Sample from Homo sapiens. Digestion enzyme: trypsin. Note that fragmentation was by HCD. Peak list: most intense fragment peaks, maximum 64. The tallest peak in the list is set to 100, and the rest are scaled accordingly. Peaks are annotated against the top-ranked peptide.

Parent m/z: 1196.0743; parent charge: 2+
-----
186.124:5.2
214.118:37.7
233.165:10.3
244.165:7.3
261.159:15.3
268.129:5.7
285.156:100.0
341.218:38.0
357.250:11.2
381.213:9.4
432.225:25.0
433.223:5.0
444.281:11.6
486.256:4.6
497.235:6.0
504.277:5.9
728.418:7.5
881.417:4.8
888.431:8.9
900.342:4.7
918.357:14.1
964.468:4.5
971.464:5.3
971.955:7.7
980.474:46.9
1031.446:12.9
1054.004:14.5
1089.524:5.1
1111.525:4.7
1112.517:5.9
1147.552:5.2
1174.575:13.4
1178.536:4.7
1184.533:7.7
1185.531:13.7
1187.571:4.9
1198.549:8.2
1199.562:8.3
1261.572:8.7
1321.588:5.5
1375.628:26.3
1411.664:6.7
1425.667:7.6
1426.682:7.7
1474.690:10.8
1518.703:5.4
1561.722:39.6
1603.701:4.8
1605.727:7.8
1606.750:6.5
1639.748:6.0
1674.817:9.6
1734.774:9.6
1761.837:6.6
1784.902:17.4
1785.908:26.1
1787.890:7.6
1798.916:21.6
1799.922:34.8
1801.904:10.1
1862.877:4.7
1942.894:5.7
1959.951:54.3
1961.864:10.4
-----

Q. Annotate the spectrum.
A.
ion	m/z
y3 +PLK	357.250
y4 +S	444.281
y6 +HF	728.418
y7 +C[Carbamidomethyl]	888.431
y9 +C[Carbamidomethyl]V	1147.552
y10 +N	1261.572
y11 +N	1375.628
y12 +V	1474.690
y13 +S	1561.722
y14 +I	1674.817
y15 +S	1761.837
y15(2+)	881.417
y16 +T	1862.877
y17 +P	1959.951
y17(2+)	980.474
y18(2+) +F	1054.004
y19(2+) +A	1089.524
b2 +[Carbamyl]-GI	214.118
b3 +A	285.156
b4 +F	432.225
y17-17	1942.894
y17-18(2+)	971.464
y17-17(2+)	971.955
a2	186.124
p-17(2+)	1187.571
int. PTSIS	486.256

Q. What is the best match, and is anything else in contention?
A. [Carbamyl]-GIAFPTSISVNNC[Carbamidomethyl]VC[Carbamidomethyl]HFSPLK - 0.90

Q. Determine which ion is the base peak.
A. Ion: b3. m/z: 285.156. Corresponds to the first 3 residues (GIA), charge 1+.

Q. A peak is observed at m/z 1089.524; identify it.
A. m/z 1089.524 is assigned as y19(2+), that is, the last 19 residues (AFPTSISVNNCVCHFSPLK), charge 2+.

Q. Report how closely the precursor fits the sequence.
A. The error is -7.1 ppm relative to the theoretical m/z of 1196.0828.

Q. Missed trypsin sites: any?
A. No missed cleavages.